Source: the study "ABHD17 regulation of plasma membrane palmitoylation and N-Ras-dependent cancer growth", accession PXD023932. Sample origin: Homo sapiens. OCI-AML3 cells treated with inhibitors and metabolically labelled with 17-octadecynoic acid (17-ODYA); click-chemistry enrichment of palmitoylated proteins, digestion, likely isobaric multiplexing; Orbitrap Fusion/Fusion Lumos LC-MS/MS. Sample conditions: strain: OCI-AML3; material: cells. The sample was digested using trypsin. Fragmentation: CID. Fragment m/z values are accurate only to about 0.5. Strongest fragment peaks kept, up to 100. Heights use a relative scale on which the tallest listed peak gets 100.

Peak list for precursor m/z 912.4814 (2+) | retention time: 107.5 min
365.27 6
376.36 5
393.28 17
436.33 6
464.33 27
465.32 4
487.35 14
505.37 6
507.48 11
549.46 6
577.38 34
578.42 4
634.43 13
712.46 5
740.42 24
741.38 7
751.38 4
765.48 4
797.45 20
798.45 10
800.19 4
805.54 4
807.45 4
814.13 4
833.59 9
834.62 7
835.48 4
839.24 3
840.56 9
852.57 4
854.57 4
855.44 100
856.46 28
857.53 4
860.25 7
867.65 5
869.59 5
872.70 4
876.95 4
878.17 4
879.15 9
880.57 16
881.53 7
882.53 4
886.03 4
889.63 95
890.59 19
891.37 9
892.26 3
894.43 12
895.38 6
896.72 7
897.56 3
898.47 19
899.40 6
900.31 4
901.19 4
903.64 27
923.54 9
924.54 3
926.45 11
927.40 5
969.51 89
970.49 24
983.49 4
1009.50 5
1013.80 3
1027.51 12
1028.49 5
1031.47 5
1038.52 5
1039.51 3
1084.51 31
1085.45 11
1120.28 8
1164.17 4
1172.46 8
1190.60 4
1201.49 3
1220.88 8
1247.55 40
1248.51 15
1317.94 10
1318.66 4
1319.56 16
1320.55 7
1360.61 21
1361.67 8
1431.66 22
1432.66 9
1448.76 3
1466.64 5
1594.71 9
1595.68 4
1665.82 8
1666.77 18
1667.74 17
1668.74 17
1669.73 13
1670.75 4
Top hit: [+229.1629]-YALYDATYET[+27.9949]K[+229.1629]
Posterior probability: 90%
Formula: C79[13C]8H128N14[15N]2O26; Monoisotopic mass: 1822.9395 Da; Error: +4.8 ppm; Intensity explained: 60%; Bond coverage: 10 of 10; Neutral mass: 1822.948 Da; Residues whose order the peaks leave open: none
Peaks accounted for:
  365.27 a1
  376.36 y1
  393.28 b1
  436.33 a2
  464.33 b2
  465.32 b2+i
  487.35 y2-H2O
  505.37 y2
  549.46 a3
  577.38 b3
  578.42 b3+i
  634.43 y3
  712.46 a4
  740.42 b4
  741.38 b4+i
  797.45 y4
  798.45 y4+i
  855.44 b5
  856.46 b5+i
  898.47 y5
  899.40 y5+i
  903.64 precursor-H2O^2
  926.45 b6
  927.40 b6+i
  969.51 y6
  970.49 y6+i
  1009.50 b7-H2O
  1027.51 b7
  1028.49 b7+i
  1084.51 y7
  1085.45 y7+i
  1190.60 b8
  1247.55 y8
  1248.51 y8+i
  1319.56 b9
  1320.55 b9+i
  1360.61 y9
  1361.67 y9+i
  1431.66 y10
  1432.66 y10+i
  1448.76 b10